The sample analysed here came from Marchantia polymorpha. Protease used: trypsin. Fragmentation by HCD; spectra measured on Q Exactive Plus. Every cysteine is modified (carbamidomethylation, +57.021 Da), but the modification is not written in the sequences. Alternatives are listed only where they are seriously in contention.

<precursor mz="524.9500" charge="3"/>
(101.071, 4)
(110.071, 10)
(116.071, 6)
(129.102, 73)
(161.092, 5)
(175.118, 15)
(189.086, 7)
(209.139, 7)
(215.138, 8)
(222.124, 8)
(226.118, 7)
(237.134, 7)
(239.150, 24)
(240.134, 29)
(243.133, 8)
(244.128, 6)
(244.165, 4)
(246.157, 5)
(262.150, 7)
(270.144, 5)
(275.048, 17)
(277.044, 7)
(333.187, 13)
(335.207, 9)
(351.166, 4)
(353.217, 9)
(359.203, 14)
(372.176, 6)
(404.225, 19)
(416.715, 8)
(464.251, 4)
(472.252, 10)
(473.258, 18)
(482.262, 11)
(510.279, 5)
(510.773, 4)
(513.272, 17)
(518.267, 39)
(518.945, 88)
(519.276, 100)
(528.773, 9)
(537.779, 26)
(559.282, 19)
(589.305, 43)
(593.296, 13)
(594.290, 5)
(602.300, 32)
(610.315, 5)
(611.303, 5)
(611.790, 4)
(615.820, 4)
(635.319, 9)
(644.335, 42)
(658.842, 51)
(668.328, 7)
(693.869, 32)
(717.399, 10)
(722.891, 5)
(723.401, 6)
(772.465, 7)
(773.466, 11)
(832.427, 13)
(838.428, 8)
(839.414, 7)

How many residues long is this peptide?
The peptide is 14 residues long.

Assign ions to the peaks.
a1	101.071
y1	175.118
LE-CO internal	215.138
b2-H2O	239.150
b2-NH3	240.134
LE internal	243.133
DK internal	244.128
y2	262.150
y3	333.187
b3-NH3	353.217
y7++	359.203
LEE internal	372.176
y4	404.225
y8++	416.715
y9-H2O++	464.251
y9++	473.258
b4-NH3	482.262
y5	518.267
parent-H2O+++	518.945
parent-NH3+++	519.276
y10-H2O++	528.773
y10++	537.779
y6	589.305
y11-H2O++	593.296
y11++	602.300
b5-H2O	610.315
b5-NH3	611.303
y12++	658.842
y7	717.399
y13++	722.891
b6-H2O	723.401
y8	832.427
b7-H2O	838.428
b7-NH3	839.414

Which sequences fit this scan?
QKLEELDKANAASR
Confidence: 99%